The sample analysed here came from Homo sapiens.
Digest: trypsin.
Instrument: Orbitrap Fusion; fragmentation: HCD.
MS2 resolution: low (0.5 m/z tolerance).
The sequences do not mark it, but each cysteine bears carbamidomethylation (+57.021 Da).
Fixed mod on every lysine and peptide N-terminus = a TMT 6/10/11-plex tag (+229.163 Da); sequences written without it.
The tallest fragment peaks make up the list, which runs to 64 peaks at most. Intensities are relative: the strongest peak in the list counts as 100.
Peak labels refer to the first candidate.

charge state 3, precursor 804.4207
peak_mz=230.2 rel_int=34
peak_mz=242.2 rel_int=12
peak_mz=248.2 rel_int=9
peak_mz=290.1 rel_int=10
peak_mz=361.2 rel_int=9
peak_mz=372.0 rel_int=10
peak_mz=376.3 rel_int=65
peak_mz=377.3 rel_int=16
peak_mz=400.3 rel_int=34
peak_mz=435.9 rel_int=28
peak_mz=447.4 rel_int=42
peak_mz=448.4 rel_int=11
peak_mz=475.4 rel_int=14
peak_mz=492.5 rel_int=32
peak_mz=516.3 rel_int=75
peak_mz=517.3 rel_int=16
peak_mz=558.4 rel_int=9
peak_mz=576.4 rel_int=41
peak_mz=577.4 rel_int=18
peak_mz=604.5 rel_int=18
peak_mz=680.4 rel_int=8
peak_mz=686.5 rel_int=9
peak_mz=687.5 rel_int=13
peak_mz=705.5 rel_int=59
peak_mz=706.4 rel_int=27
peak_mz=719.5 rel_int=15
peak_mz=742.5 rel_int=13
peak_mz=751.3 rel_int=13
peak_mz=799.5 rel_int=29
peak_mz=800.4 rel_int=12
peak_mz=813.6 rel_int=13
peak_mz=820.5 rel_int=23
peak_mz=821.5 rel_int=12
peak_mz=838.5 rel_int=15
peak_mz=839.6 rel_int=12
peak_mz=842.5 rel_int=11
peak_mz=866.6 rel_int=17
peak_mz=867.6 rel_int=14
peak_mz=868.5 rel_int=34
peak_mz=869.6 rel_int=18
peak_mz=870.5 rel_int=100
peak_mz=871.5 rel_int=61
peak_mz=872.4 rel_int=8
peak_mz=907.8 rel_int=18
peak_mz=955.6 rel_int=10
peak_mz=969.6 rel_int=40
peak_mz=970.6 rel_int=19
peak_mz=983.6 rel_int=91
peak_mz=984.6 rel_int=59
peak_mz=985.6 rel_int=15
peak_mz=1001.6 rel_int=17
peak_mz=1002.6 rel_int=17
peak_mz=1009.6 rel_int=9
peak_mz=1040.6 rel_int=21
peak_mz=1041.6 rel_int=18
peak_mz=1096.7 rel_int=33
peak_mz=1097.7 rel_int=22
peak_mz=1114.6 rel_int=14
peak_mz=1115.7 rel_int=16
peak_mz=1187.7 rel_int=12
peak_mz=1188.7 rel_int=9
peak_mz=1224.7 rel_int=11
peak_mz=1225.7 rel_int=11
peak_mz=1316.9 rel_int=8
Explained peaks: 376.3 is y1+ | 377.3 is y1+ 13C | 400.3 is b6++ | 447.4 is y2+ | 448.4 is y2+ 13C | 492.5 is b8++ | 516.3 is b3+ | 517.3 is b3+ 13C | 558.4 is y3-H2O+ | 576.4 is y3+ | 577.4 is y3+ 13C | 686.5 is b11++ | 687.5 is y4-H2O+ | 705.5 is y4+ | 706.4 is y4+ 13C | 742.5 is b5+ | 799.5 is b6+ | 800.4 is b6+ 13C | 868.5 is y5+ | 869.6 is y5+ 13C | 870.5 is b7+ | 871.5 is b7+ 13C | 955.6 is a8+ | 969.6 is y6+ | 970.6 is y6+ 13C | 983.6 is b8+ | 984.6 is b8+ 13C | 1009.6 is b17-H2O++ | 1040.6 is y7+ | 1041.6 is y7+ 13C | 1096.7 is b9+ | 1097.7 is b9+ 13C | 1187.7 is y8+ | 1188.7 is y8+ 13C | 1224.7 is b10+ | 1225.7 is b10+ 13C
Top hit: NGDPEGALIQFATYEEAK
Posterior probability: 99%
Modified residues: only the fixed ones; Calculated monoisotopic mass: 2410.2422 Da; Mass error: -0.8 ppm; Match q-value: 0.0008; Protein's organism: Homo sapiens; Measured neutral mass: 2410.240 Da; Specificity: one end was not made by the enzyme; Residues whose order the peaks leave open: N1-D3, P4-E5